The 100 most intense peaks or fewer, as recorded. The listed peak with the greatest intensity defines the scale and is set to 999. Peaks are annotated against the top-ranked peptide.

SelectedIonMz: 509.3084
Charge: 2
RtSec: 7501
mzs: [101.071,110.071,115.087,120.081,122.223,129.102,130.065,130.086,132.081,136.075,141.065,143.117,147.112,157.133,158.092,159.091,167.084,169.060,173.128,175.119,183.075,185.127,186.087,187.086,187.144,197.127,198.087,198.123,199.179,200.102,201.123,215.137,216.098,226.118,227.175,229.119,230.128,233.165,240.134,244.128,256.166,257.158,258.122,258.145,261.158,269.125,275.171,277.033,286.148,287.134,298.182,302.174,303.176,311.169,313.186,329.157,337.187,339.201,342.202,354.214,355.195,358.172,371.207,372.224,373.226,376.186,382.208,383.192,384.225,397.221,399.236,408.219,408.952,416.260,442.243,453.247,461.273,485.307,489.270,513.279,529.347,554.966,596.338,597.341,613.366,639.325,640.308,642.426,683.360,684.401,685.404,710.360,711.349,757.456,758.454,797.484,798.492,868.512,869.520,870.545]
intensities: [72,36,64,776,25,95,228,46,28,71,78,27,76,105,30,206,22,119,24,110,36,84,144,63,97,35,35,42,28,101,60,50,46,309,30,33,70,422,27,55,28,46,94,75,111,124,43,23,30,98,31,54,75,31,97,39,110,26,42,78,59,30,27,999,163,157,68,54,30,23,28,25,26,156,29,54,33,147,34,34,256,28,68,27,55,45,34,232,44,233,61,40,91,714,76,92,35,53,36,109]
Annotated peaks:
  175.119 y1 +R
  303.176 y3 +GA
  416.260 y4 +L
  529.347 y5 +L
  642.426 y6 +I
  757.456 y7 +D
  870.545 y8 +L
  261.158 b2 +FL
  376.186 b3 +D
  489.270 b4 +I
  158.092 y1-NH3
  286.148 y3-NH3
  399.236 y4-NH3
  358.172 b3-H2O
  233.165 a2
  461.273 a4
  342.202 int. LDI
  120.081 Imm-F
  758.454 y7 isotope
Candidate: FLDILLGAR
Confidence: 99%
Error: +0.4 ppm
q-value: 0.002
Source protein: Cytochrome P450 4B1 (Cyp4b1, Q64462)
Location: 285-293
Organism: Mus musculus
Precursor neutral mass: 1016.602 Da

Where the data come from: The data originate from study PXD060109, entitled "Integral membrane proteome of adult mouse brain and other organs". Biological source: Mus musculus. The sample: genotype: wild type; material: kidney; extract: integral membrane fraction (carbonate-extracted); time: adult. Peptides were produced with trypsin as the protease.